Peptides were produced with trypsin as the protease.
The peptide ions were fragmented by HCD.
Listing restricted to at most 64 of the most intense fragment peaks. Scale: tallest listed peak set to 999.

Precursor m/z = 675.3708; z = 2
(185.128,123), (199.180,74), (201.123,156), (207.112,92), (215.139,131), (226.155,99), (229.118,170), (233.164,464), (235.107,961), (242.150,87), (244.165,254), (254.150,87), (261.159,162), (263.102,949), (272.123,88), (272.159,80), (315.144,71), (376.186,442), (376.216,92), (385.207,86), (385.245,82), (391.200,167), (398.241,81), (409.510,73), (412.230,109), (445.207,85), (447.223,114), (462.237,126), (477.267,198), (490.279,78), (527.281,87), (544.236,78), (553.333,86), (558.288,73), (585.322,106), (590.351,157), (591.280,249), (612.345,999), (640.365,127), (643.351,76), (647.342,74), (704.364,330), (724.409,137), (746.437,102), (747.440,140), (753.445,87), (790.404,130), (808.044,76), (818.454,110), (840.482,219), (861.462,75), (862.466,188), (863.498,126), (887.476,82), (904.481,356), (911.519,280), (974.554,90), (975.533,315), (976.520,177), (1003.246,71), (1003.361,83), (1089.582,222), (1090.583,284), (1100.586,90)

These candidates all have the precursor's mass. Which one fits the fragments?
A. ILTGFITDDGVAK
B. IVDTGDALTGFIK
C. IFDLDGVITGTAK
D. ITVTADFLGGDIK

Choose C, IFDLDGVITGTAK. Matched b and y ions by option: 3 for A, 0 for B, 9 for C and 3 for D.

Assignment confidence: almost certain
Ion assignments: 201.123 y2-NH3, 233.164 a2, 261.159 b2, 376.186 b3, 376.216 y4, 477.267 y5, 590.351 y6, 746.437 y8, 861.462 y9, 974.554 y10, 1089.582 y11, 1090.583 y11 iso1